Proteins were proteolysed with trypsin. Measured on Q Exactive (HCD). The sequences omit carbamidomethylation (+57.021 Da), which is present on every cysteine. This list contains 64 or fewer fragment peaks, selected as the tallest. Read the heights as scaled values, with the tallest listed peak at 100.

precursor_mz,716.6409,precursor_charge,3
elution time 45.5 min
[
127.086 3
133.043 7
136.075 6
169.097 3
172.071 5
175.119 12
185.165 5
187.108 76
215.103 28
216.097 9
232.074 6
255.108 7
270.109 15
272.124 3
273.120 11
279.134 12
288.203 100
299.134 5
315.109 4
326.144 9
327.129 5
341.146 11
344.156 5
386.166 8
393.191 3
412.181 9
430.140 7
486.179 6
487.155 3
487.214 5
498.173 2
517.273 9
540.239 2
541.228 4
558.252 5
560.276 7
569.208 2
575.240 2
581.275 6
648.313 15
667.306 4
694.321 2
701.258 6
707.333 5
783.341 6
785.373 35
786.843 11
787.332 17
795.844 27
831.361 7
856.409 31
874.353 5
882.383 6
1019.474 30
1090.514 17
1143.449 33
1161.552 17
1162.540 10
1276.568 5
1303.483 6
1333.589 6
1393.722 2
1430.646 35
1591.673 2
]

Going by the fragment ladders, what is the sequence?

The precursor ion (m/z 716.6409, charge 3+) has a neutral mass of 2146.901 Da.

y series, C-terminal residue first, counted from water plus a proton (19.018):
y1 175.119: +156.101 = R
y2 288.203: +113.084 = L/I
y4 517.273: +229.070 = perhaps D + N (order unknown)
y5 648.313: +131.040 = M
y6 785.373: +137.060 = H
y7 856.409: +71.036 = A
y8 1019.474: +163.065 = Y
y9 1090.514: +71.040 = A
y10 1161.552: +71.038 = A
y11 1276.568: +115.016 = D
y12 1333.589: +57.021 = G
y13 1430.646: +97.057 = P
MH+ - last y ion: 717.26 = an open gap

For the b series, read from the N-terminus and start from a proton (1.007):
b2 215.103: +214.096 = perhaps D + V (order unknown)
b3 272.124: +57.021 = G
b4 386.166: +114.042 = N
b5 487.214: +101.048 = T
b6 558.252: +71.038 = A

Across the two ladders, b 558.252 to the complement of y 1430.646: 160.02 = C(+57.02)

Partial sequence: [gap 214.096]GNTACPGDAAYAHM[gap 229.070]LR. Mass does not tell L from I, so L stands for either.

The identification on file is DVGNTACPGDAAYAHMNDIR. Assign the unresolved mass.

The gap of 214.096 is DV, calculated 214.095.
The gap of 229.070 is ND, calculated 229.070.
Calculated mass 2146.916 Da; observed 2146.901 Da.

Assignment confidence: good, 90%
Identified fragments:
175.119 y1+ +R
288.203 y2+ +I
517.273 y4+ +ND
648.313 y5+ +M
785.373 y6+ +H
393.191 y6++
856.409 y7+ +A
1019.474 y8+ +Y
1090.514 y9+ +A
1161.552 y10+ +A
581.275 y10++
1276.568 y11+ +D
1333.589 y12+ +G
667.306 y12++
1430.646 y13+ +P
795.844 y14++ +C
831.361 y15++ +A
215.103 b2+ +DV
272.124 b3+ +G
386.166 b4+ +N
487.214 b5+ +T
558.252 b6+ +A
786.843 y14-H2O++
787.332 y14-NH3++
540.239 b6-H2O+
541.228 b6-NH3+
701.258 b7-NH3+
187.108 a2+
172.071 int(GN)
216.097 int(NT)
232.074 int(AC)
255.108 int(GNT-H2O)
270.109 int(PGD)
273.120 int(GNT)
341.146 int(PGDA)
344.156 int(GNTA)
412.181 int(PGDAA)
430.140 int(CPGD)
498.173 int(HMND)
133.043 immonium C(cam)
136.075 immonium Y